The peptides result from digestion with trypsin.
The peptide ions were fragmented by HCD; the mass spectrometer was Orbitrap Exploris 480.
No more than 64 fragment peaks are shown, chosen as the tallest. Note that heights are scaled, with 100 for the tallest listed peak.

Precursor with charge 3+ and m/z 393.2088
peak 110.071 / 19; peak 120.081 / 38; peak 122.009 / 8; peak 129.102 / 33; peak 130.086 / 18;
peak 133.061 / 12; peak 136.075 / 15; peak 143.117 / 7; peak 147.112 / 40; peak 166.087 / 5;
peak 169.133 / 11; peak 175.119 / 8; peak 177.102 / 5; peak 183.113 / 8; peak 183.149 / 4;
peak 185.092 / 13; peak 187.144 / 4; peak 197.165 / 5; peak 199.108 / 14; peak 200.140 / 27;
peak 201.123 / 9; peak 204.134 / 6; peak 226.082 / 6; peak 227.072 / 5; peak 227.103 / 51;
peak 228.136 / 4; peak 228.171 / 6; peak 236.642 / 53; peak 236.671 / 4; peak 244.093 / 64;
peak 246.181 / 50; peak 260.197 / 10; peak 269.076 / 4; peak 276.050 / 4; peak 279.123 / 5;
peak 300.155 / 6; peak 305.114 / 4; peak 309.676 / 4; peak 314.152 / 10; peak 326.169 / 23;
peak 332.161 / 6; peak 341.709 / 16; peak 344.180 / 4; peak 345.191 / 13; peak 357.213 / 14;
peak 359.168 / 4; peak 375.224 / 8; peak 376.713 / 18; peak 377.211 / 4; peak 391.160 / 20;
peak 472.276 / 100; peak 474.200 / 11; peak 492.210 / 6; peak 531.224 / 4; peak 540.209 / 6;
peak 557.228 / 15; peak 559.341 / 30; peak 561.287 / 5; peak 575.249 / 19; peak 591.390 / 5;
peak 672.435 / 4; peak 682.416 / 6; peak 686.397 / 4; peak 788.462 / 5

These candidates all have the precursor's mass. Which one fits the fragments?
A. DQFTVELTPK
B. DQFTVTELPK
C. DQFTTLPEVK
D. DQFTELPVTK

It's C: DQFTTLPEVK. Totals of matched b and y ions: 5 for A, 5 for B, 8 for C and 5 for D.

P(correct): 0.99
Assignments: y1 (147.112), y2 (246.181), y3 (375.224), y4 (472.276), y4^2+ (236.642), b2 (244.093), b3 (391.160), b4 (492.210), y1-H2O (129.102), y1-NH3 (130.086), y2-H2O (228.171), y3-H2O (357.213), b2-H2O (226.082), b4-H2O (474.200), b5-H2O (575.249), internal-PE-CO (199.108), internal-PE (227.103), internal-PEV (326.169), F immonium (120.081)